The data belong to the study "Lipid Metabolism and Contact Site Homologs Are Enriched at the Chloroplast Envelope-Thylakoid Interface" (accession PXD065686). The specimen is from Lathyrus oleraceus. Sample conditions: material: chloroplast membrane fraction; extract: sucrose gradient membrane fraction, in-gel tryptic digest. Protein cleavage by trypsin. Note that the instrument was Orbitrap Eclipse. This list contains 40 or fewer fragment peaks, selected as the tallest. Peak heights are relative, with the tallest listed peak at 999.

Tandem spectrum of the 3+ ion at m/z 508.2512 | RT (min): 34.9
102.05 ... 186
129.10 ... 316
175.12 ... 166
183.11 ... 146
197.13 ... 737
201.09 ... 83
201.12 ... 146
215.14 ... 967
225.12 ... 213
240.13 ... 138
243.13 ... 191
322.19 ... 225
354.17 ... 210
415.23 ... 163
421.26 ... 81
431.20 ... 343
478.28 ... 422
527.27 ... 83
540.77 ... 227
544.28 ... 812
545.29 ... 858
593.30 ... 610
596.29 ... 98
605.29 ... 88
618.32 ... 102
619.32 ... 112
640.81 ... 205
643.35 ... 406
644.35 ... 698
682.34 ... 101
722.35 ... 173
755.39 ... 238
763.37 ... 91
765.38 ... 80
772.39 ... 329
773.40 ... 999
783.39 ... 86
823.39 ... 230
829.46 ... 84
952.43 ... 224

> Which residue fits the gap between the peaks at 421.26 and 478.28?
The residue mass of glycine (G) is 57.02, which matches the gap of 57.02.

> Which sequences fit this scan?
ELAEKETEN[+0.9840]GVFR - 99%

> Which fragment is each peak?
102.05 (a(1)); 175.12 (y(1)); 215.14 (a(2)); 225.12 (b(2)-H2O); 243.13 (b(2)); 322.19 (y(2)); 421.26 (y(3)); 478.28 (y(4)); 540.77 (y(9) 2+); 593.30 (y(5)); 596.29 (y(10)-H2O 2+); 605.29 (y(10) 2+); 640.81 (y(11) 2+); 682.34 (b(6)-H2O); 722.35 (y(6)); 783.39 (b(7)-H2O); 823.39 (y(7)); 952.43 (y(8))

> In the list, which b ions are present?
b2.

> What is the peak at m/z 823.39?
m/z 823.39 is identified as y(7), representing the last 7 residues (TENGVFR), charge 1+.

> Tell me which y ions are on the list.
y1, y2, y3, y4, y5, y6, y7, y8, y9, y10 and y11.

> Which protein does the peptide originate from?
DUF21 domain-containing protein (KIW84_020221, A0A9D4Y6S5, Pisum sativum), residues 201 to 213.